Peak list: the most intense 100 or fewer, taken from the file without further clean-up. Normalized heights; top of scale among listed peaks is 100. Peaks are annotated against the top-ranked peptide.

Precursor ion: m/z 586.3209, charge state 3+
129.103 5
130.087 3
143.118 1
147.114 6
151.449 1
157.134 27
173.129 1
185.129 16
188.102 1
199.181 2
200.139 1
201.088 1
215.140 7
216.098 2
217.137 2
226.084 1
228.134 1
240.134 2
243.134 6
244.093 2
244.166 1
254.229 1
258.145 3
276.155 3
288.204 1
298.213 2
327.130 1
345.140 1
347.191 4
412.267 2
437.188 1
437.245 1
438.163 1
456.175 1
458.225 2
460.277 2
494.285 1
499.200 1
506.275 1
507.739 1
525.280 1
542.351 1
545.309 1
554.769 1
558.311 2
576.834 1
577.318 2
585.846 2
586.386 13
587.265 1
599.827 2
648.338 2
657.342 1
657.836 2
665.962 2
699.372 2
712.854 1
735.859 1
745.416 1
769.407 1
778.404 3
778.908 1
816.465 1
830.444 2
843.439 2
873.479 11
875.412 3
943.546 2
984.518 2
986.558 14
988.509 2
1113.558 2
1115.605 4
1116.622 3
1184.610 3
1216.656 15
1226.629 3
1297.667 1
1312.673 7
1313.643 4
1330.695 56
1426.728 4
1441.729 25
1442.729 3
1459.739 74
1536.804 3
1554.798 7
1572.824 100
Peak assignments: 147.114 [y1] | 276.155 [y2] | 347.191 [y3] | 460.277 [y4] | 745.416 [y6] | 816.465 [y7] | 873.479 [y8] | 437.245 [y8++] | 986.558 [y9] | 1115.605 [y10] | 558.311 [y10++] | 1216.656 [y11] | 1330.695 [y12] | 1459.739 [y13] | 1572.824 [y14] | 185.129 [b2] | 298.213 [b3] | 1297.667 [b12] | 129.103 [y1-H2O] | 130.087 [y1-NH3] | 258.145 [y2-H2O] | 599.827 [y11-H2O++] | 1312.673 [y12-H2O] | 657.342 [y12-NH3++] | 1441.729 [y13-H2O] | 1554.798 [y14-H2O] | 778.404 [y14-NH3++] | 157.134 [a2] | 188.102 [internal NT-CO] | 201.088 [internal AE] | 215.140 [internal LE-CO] | 216.098 [internal NT] | 226.084 [internal EN-H2O] | 243.134 [internal LE] | 244.093 [internal EN] | 327.130 [internal ENT-H2O] | 345.140 [internal ENT] | 458.225 [internal LENT] | 778.908 [y14-NH3++ iso1] | 1442.729 [y13-H2O iso1]
Interpretation: ALLENTELGAREIAEK
Certainty: very strong
Modifications: none
Molecular formula: C75H129N21O27
Mass error: +2.4 ppm
Matched intensity: 83%
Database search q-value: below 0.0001
Order taken from the database: A1-L2, R11-E12

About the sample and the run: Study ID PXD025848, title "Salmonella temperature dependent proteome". The sample was sourced from Salmonella enterica subsp. enterica serovar Typhimurium str. 14028S. Conditions of this sample: strain: 14028s (NCTC 12023); genotype: wild type; material: whole cell lysate; treatment: growth temperature 20 °C; medium: LB medium. Proteins were proteolysed with trypsin. Acquisition instrument: Q Exactive.